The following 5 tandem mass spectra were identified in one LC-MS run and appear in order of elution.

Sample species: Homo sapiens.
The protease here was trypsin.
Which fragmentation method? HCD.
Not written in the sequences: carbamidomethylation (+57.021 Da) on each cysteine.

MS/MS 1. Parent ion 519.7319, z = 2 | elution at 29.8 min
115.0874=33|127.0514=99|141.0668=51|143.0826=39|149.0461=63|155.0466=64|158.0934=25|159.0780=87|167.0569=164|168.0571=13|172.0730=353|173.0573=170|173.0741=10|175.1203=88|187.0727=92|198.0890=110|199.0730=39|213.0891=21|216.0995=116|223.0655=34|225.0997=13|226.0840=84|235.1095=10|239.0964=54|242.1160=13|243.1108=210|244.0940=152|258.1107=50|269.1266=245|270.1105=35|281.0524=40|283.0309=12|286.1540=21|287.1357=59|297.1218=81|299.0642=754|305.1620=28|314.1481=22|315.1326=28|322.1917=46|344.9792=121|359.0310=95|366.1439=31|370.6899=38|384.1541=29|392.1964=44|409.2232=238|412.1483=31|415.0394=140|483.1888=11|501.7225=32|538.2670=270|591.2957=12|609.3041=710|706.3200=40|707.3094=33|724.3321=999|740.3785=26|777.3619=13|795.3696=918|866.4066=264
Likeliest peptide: GN[+0.9840]AADAESFR, probability 0.99
Annotation: 724.33 (y6) | 795.37 (y7) | 609.30 (y5) | 538.27 (y4) | 866.41 (y8) | 409.22 (y3) | 173.06 (b2) | 244.09 (b3) | 216.10 (a3) | 187.07 (int N[+0.9840]A) | 175.12 (y1) | 159.08 (int N[+0.9840]A-CO) | 226.08 (b3-H2O) | 297.12 (b4-H2O) | 155.05 (b2-H2O) | 287.14 (a4) | 258.11 (int N[+0.9840]AA) | 322.19 (y2) | 392.20 (y3-NH3) | 706.32 (y6-H2O) | 143.08 (int AA) | 115.09 (int AA-CO) | 707.31 (y6-NH3) | 412.15 (b5-H2O) | 305.16 (y2-NH3) | 315.13 (b4) | 158.09 (y1-NH3) | 777.36 (y7-H2O) | 591.30 (y5-H2O) | 483.19 (b6-H2O) | 235.11 (int SF)

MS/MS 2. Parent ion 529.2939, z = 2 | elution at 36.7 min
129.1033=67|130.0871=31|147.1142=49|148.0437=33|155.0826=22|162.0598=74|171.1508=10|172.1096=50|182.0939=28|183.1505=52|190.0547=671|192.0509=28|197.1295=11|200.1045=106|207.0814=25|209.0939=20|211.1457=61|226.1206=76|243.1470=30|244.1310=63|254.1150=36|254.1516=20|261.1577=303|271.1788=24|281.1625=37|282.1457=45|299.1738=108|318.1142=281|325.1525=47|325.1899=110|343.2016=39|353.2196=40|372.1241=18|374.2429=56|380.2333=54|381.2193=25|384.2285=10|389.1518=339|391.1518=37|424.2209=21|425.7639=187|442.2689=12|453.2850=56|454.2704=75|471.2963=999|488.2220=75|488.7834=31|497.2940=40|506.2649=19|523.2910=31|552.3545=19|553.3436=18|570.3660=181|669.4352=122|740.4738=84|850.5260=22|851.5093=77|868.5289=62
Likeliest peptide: [+42.0106]-M[+15.9949]QAVVPLNK, probability 0.99
Annotation: 471.30 (y4) | 190.05 (b1) | 389.15 (b3) | 261.16 (y2) | 318.11 (b2) | 570.37 (y5) | 669.44 (y6) | 325.19 (int PLN) | 299.17 (int QAV) | 200.10 (int QA) | 740.47 (y7) | 851.51 (y8-NH3) | 488.22 (b4) | 454.27 (y4-NH3) | 162.06 (a1) | 129.10 (y1-H2O) | 244.13 (y2-NH3) | 868.53 (y8) | 211.15 (int PL) | 453.29 (y4-H2O) | 374.24 (y3) | 183.15 (int PL-CO) | 172.11 (int QA-CO) | 147.11 (y1) | 325.15 (b3-CH4SO) | 497.29 (prec-CH4SO++) | 254.12 (b2-CH4SO) | 130.09 (y1-NH3) | 523.29 (b5-CH4SO) | 243.15 (y2-H2O) | 424.22 (b4-CH4SO) | 553.34 (y5-NH3) | 372.12 (b3-NH3) | 197.13 (int VP)

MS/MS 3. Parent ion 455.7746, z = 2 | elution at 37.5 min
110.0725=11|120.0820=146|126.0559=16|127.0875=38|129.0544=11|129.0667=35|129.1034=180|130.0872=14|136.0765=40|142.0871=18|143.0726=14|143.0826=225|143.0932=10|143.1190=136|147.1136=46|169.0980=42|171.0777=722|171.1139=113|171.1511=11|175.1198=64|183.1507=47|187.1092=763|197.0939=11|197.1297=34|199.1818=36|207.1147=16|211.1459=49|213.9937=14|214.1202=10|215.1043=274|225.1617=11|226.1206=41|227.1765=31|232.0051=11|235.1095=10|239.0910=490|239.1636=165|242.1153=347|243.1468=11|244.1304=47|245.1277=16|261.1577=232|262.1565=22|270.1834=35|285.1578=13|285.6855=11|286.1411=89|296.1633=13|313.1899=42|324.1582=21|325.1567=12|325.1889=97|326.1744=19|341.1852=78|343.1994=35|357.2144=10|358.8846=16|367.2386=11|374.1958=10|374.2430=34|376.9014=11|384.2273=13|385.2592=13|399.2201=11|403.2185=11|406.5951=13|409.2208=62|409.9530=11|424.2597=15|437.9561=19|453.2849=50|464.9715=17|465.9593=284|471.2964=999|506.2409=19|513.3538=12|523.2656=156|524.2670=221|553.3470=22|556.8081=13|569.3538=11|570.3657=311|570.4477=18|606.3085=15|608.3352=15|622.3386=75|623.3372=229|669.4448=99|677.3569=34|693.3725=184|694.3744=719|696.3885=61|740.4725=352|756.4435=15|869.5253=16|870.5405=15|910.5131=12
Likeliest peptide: [+42.0106]-QAVVPLNK, probability 0.99
Annotation: 471.30 (y4) | 171.08 (b1) | 740.47 (y7) | 242.12 (b2) | 570.37 (y5) | 261.16 (y2) | 143.08 (a1) | 129.10 (y1-H2O) | 325.19 (int PLN) | 341.19 (b3) | 453.28 (y4-H2O) | 244.13 (y2-NH3) | 147.11 (y1) | 313.19 (a3) | 270.18 (int AVV) | 374.24 (y3) | 324.16 (b3-NH3) | 424.26 (int VPLN) | 130.09 (y1-NH3) | 367.24 (int AVVP) | 243.15 (y2-H2O) | 285.69 (y5++) | 357.21 (y3-NH3) | 214.12 (a2)
Probable second peptide in the scan: DVAVNFSR, 2+, precursor 454.24. Ions: 175.12 (y1) | 215.10 (b2) | 286.14 (b3) | 409.22 (y3) | 523.27 (y4) | 622.34 (y5) | 693.37 (y6)

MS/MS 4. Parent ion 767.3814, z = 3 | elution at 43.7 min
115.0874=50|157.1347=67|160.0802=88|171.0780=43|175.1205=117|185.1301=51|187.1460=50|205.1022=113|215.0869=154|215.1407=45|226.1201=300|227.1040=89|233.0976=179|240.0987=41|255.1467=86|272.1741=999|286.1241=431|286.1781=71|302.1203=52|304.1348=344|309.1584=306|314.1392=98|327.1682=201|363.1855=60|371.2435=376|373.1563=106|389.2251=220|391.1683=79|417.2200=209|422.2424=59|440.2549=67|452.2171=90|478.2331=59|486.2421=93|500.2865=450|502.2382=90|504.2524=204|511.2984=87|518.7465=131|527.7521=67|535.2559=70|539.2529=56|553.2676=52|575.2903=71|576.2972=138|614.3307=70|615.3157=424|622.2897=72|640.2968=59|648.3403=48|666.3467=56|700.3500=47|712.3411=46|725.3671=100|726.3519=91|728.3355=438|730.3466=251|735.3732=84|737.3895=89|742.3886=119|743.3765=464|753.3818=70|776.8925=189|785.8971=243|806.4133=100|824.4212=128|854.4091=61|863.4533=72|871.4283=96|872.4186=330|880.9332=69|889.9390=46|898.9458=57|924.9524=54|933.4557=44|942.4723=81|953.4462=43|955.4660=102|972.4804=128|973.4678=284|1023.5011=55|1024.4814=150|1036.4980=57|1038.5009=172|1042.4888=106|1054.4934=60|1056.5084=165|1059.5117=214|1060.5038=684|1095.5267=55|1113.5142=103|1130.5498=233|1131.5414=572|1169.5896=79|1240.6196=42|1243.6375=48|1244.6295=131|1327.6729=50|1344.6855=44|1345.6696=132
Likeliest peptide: MTAISPEPQTLASTEQN[+0.9840]EVPR, probability 0.95
Annotation: 272.17 (y2) | 1060.50 (y9) | 1131.54 (y10) | 743.38 (y6) | 500.29 (y4) | 286.12 (b3-H2O) | 615.32 (y5) | 371.24 (y3) | 304.13 (b3) | 872.42 (y7) | 309.16 (int PQT-H2O) | 226.12 (int PQ) | 973.47 (y8) | 730.35 (b7) | 785.90 (y14++) | 389.23 (a4) | 417.22 (b4) | 504.25 (b5) | 327.17 (int PQT) | 776.89 (y14-H2O++) | 233.10 (b2) | 1038.50 (b10-H2O) | 1056.51 (b10) | 215.09 (b2-H2O) | 1345.67 (y12) | 1244.63 (y11) | 175.12 (y1) | 205.10 (a2) | 1042.49 (y9-H2O) | 955.47 (b9) | 725.37 (y6-H2O) | 314.14 (int SPE) | 486.24 (b5-H2O) | 726.35 (y6-NH3) | 452.22 (int PEPQ) | 227.10 (int PE) | 255.15 (y2-NH3) | 1169.59 (b11) | 286.18 (int TAI) | 440.25 (int PQTL) | 157.13 (int AI-CO) | 854.41 (y7-H2O) | 363.19 (y6-H2O++) | 478.23 (y8-H2O++) | 898.95 (y16++) | 666.35 (int PEPQTL) | 553.27 (int PEPQT) | 185.13 (int AI) | 187.15 (int TL-CO) | 1327.67 (b13) | 712.34 (b7-H2O) | 889.94 (y16-H2O++) | 215.14 (int TL) | 933.46 (y17-H2O++)

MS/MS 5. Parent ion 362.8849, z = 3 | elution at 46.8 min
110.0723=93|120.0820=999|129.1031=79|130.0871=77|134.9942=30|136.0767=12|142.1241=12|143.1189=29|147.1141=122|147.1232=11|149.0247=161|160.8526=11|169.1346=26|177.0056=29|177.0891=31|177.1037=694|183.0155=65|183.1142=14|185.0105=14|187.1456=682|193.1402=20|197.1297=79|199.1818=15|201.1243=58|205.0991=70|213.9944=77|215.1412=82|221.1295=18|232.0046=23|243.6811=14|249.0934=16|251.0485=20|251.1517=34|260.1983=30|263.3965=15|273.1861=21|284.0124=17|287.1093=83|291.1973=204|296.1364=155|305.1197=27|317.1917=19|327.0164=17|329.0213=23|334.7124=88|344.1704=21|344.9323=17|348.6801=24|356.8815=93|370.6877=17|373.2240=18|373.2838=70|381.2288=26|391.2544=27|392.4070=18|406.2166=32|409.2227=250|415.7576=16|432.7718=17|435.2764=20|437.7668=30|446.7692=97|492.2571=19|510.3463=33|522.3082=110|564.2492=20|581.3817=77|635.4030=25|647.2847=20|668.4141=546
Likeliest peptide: GFTLSAHLIK, probability 0.99
Annotation: 120.08 (imm F) | 177.10 (a2) | 187.15 (y3++) | 668.41 (y6) | 409.22 (int LSAH) | 291.20 (y5++) | 296.14 (int SAH) | 147.11 (y1) | 110.07 (imm H) | 356.88 (prec-H2O+++) | 334.71 (y6++) | 215.14 (int TL) | 129.10 (y1-H2O) | 197.13 (int TL-H2O) | 581.38 (y5) | 130.09 (y1-NH3) | 205.10 (b2) | 373.28 (y3) | 201.12 (int LS) | 251.15 (int HL) | 510.35 (y4) | 260.20 (y2) | 391.25 (y7++) | 348.68 (b7-H2O++) | 435.28 (int AHLI) | 432.77 (y8-H2O++) | 183.11 (int LS-H2O)